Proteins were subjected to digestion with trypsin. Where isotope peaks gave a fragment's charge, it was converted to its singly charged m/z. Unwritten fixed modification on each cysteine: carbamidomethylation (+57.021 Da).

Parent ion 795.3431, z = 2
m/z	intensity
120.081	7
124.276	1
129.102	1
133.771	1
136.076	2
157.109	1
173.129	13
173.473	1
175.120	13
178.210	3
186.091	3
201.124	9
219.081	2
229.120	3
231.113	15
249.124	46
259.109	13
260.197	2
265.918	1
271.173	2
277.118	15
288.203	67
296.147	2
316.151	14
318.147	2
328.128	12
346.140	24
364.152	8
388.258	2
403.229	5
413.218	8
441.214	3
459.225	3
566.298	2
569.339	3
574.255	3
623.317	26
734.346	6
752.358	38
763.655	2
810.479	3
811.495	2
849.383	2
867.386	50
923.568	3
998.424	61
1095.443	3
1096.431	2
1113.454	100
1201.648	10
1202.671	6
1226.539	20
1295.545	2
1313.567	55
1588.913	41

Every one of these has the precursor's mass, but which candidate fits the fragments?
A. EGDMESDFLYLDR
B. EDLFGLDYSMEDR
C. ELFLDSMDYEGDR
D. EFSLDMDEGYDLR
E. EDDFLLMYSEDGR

D fits best. Matches (b and y ions) = 3 for A, 1 for B, 1 for C, 13 for D and 1 for E.

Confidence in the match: 99%
Fragment assignments: {"175.120": "y1", "288.203": "y2", "403.229": "y3", "566.298": "y4", "623.317": "y5", "752.358": "y6", "867.386": "y7", "998.424": "y8", "1113.454": "y9", "1226.539": "y10", "1313.567": "y11", "277.118": "b2", "364.152": "b3", "157.109": "y1-H2O", "271.173": "y2-NH3", "734.346": "y6-H2O", "849.383": "y7-H2O", "1095.443": "y9-H2O", "1096.431": "y9-NH3", "1295.545": "y11-H2O", "259.109": "b2-H2O", "346.140": "b3-H2O", "459.225": "b4-H2O", "574.255": "b5-H2O", "249.124": "a2", "173.129": "int SL-CO", "201.124": "int SL", "229.120": "int LD", "316.151": "int SLD", "120.081": "imm F", "136.076": "imm Y"}